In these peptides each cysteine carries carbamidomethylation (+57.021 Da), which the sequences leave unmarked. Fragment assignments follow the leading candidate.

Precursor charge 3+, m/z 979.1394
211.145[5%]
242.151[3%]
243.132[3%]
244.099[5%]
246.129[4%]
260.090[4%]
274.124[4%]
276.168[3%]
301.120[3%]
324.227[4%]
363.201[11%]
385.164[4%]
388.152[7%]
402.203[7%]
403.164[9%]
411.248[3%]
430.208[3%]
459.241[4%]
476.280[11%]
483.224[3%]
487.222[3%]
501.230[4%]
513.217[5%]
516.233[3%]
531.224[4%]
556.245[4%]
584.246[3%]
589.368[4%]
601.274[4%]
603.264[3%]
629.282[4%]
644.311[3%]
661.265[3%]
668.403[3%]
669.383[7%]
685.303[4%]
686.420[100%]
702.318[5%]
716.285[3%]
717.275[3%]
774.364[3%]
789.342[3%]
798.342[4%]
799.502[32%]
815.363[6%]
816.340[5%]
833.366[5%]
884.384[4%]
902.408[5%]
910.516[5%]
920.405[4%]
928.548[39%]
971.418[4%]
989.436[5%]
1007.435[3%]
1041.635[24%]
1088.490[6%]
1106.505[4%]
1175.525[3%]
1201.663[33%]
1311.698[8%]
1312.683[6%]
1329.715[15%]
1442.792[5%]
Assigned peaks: [(276.168, "y2+"), (363.201, "y3+"), (476.280, "y4+"), (589.368, "y5+"), (686.420, "y6+"), (799.502, "y7+"), (928.548, "y8+"), (1041.635, "y9+"), (1201.663, "y10+"), (1329.715, "y11+"), (1442.792, "y12+"), (430.208, "b4+"), (487.222, "b5+"), (601.274, "b6+"), (702.318, "b7+"), (833.366, "b8+"), (920.405, "b9+"), (1007.435, "b10+"), (1106.505, "b11+"), (668.403, "y6-H2O+"), (669.383, "y6-NH3+"), (1311.698, "y11-H2O+"), (1312.683, "y11-NH3+"), (584.246, "b6-NH3+"), (685.303, "b7-NH3+"), (815.363, "b8-H2O+"), (816.340, "b8-NH3+"), (1088.490, "b11-H2O+"), (1175.525, "b12-H2O+"), (211.145, "int IP"), (242.151, "int QL"), (243.132, "int LE"), (246.129, "int CL-CO"), (260.090, "int SGD"), (274.124, "int CL"), (324.227, "int IPI"), (403.164, "int CLE"), (531.224, "int QCLE")]
Candidate sequences: {"VSGWGNTMSSVSGDQLQCLEIPILSTR": 0.99}
Modifications: only the fixed ones
Formula: C124H203N35O43S2
Calculated mass: 2934.4215 Da
Error: -8.6 ppm
Backbone bonds with an ion: 19 of 26
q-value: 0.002
Precursor neutral mass: 2934.396 Da
Order taken from the database: V1-W4, S12-Q15, T26-R27

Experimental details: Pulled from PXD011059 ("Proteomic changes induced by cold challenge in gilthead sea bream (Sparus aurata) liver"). The sample was taken from Sparus aurata. Sample details: material: liver (pool of three fish); time: t1 (end of 4-week cooling to 11 °C); medium: experimental feed formulation; setting: recirculating aquaculture system tanks; extract: urea/thiourea/CHAPS protein extract, filter-aided tryptic digest. Enzymatic digestion was performed using trypsin. The instrument was Q-Tof Ultima.